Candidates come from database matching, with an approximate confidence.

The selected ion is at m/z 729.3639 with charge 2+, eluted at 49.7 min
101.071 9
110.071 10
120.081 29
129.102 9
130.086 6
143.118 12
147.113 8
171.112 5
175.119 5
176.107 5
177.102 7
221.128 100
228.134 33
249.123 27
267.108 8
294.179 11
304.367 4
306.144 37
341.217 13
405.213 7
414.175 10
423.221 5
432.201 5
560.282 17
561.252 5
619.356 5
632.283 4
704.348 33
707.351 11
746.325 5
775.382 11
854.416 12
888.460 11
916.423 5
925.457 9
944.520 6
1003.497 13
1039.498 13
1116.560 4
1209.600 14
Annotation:
  147.113 y1 +K
  294.179 y2 +F
  423.221 y3 +E
  560.282 y4 +H
  707.351 y5 +F
  854.416 y6 +F
  925.457 y7 +A
  1039.498 y8 +N
  1209.600 y10 +GL
  249.123 b2 +TF
  306.144 b3 +G
  129.102 y1-H2O
  130.086 y1-NH3
  405.213 y3-H2O
  221.128 a2
  143.118 internal-GL-CO
  171.112 internal-GL
  228.134 internal-LN
  267.108 internal-HE
  414.175 internal-FHE
  432.201 internal-FFH
  110.071 Imm-H
  120.081 Imm-F
Assignment: TFGLNAFFHEFK
P(correct): 0.99
Lower-ranked matches: none in contention
Elemental formula: C72H96N16O17
Error: -0.5 ppm
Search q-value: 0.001
Protein: EF-hand domain-containing protein (PCOR1329_LOCUS7427, A0ABN9Q086)
Measured neutral mass: 1456.713 Da
Order taken from the database: T1-F2

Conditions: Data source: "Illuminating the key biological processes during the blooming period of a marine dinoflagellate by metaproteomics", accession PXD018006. In terms of species, the sample is from Prorocentrum donghaiense. Metaproteomic comparison of field-collected cells of the bloom-forming marine dinoflagellate Prorocentrum donghaiense at non-bloom, mid-bloom and late-bloom stages, asking how high biomass growth is sustained under low CO2 and inorganic nutrients. The deposited runs appear to be high-pH fractions of peptide samples. Experimental condition: material: cells (field phytoplankton); setting: coastal sea, dinoflagellate bloom area; extract: tryptic peptides, high-pH reversed-phase fraction. Proteolysis: trypsin. Instrument: Q Exactive HF (fragmentation by HCD).